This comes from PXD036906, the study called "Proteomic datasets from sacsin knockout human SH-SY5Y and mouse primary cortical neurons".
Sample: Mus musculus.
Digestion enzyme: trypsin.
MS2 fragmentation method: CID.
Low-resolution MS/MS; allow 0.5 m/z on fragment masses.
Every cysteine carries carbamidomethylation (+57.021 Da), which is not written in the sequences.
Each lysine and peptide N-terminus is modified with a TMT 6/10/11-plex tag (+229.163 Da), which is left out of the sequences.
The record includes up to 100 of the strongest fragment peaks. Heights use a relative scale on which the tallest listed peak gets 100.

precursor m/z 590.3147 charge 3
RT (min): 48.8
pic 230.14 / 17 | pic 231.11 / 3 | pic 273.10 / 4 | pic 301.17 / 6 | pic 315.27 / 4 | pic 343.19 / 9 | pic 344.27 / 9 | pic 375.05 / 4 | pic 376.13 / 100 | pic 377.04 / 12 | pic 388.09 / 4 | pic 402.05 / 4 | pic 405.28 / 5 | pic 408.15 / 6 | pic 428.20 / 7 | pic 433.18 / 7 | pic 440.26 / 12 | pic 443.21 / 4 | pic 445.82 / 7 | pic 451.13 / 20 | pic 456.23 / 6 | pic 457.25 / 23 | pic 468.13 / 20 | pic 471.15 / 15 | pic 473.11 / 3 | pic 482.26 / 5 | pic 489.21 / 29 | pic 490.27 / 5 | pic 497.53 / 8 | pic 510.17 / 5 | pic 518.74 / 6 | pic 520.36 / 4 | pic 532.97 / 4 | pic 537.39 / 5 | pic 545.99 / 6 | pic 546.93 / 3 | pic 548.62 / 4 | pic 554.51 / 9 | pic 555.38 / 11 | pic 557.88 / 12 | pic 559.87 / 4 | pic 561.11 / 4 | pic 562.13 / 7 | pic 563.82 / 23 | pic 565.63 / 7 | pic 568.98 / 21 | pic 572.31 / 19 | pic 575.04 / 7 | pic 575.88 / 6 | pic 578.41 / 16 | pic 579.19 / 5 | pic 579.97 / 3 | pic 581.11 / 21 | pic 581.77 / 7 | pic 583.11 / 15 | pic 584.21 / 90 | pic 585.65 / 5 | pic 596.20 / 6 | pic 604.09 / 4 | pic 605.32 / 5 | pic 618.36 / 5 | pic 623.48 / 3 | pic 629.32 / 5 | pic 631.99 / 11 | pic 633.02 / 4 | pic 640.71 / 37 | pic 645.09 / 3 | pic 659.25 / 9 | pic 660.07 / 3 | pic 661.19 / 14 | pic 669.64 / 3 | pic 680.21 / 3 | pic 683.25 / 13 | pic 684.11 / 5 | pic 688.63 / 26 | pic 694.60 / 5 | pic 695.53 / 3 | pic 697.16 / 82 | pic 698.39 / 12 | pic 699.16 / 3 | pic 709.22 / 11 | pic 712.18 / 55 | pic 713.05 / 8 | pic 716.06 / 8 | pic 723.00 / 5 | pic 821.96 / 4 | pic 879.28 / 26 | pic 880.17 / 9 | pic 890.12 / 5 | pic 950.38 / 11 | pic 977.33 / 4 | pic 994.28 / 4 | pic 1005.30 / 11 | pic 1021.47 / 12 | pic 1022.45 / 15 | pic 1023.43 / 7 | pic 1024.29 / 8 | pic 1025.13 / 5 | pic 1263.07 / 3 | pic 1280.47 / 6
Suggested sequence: VVCAGYDNGDIK
Confidence in the match: 99%
Lower-ranked matches: none
Modified residues: only the fixed ones; Monoisotopic mass: 1767.9231 Da; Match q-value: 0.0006; Stretches of unproven order: V1-V2, C3-A4, G5-Y6
Peak labels:
301.17 a1
376.13 y1
377.04 y1 isotope
428.20 b2
440.26 b6^2+
445.82 y6^2+
471.15 y2-H2O
489.21 y2
490.27 y2 isotope
497.53 b7^2+
554.51 b8^2+
583.11 b9^2+
584.21 prec-H2O^3+
640.71 b10^2+
659.25 b4
660.07 b4 isotope
661.19 y4
697.16 b11^2+
712.18 y11-H2O^2+ or y11-NH3^2+
879.28 b6
880.17 b6 isotope
994.28 b7
1280.47 b10